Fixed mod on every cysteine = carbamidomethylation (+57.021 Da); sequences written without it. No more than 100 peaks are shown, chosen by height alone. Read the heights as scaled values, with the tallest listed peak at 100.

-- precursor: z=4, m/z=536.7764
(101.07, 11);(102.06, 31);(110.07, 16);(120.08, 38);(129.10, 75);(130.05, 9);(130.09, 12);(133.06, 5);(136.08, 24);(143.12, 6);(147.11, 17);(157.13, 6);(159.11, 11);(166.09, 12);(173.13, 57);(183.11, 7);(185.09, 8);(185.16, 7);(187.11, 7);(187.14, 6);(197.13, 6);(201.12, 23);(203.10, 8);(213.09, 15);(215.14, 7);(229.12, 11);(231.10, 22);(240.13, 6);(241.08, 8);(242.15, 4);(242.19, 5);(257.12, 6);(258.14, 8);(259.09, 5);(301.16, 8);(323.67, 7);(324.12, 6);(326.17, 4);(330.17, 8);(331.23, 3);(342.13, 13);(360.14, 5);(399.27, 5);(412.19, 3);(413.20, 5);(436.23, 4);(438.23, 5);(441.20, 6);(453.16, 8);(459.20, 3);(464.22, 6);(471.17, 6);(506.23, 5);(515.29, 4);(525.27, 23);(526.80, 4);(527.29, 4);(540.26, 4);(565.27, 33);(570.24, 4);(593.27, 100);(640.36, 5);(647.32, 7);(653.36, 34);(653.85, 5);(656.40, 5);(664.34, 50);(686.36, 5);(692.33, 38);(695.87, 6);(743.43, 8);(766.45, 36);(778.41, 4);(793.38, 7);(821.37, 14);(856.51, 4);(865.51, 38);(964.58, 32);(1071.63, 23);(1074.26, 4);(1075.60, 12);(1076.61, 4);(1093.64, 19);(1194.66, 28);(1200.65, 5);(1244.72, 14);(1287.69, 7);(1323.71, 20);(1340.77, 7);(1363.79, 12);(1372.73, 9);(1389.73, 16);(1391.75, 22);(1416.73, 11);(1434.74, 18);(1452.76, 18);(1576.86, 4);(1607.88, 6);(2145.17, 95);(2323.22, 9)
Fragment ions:
* 101.07 = imm(Q)
* 102.06 = imm(E)
* 129.10 = y1-H2O
* 130.09 = y1-NH3
* 136.08 = imm(Y)
* 147.11 = y1
* 258.14 = y2-NH3
* 301.16 = b3
* 330.17 = internal TEV
* 342.13 = internal EET-H2O
* 360.14 = internal EET
* 436.23 = a4
* 438.23 = y3
* 459.20 = internal VEET
* 464.22 = b4
* 506.23 = internal GRYE
* 525.27 = y4
* 565.27 = a5
* 593.27 = b5
* 653.36 = y5
* 664.34 = a6
* 692.33 = b6
* 766.45 = y6
* 793.38 = a7
* 821.37 = b7
* 865.51 = y7
* 964.58 = y8
* 1075.60 = y9-H2O
* 1076.61 = y9-H2O M+1
* 1194.66 = y10
* 1323.71 = y11
* 1434.74 = y12-H2O
* 1452.76 = y12
Candidates, best first: {"SGRYEVEETEVVIKSYQK": "firm, 99%"}
Theoretical neutral mass: 2143.0797 Da
Intensity explained: 51%
Cleavages seen: 13 of 17
Protein match: Caldesmon 1 (Cald1, E9QA15)
Residues: 157-174
Neutral mass: 2143.076 Da
Order taken from the database: S1-R3, T9-E10, Y16-Q17

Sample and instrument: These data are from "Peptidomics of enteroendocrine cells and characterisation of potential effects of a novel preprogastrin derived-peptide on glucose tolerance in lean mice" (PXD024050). Sample species: Mus musculus. Data were acquired on peptides that had not been treated with a protease. The mass spectrometer was Q Exactive.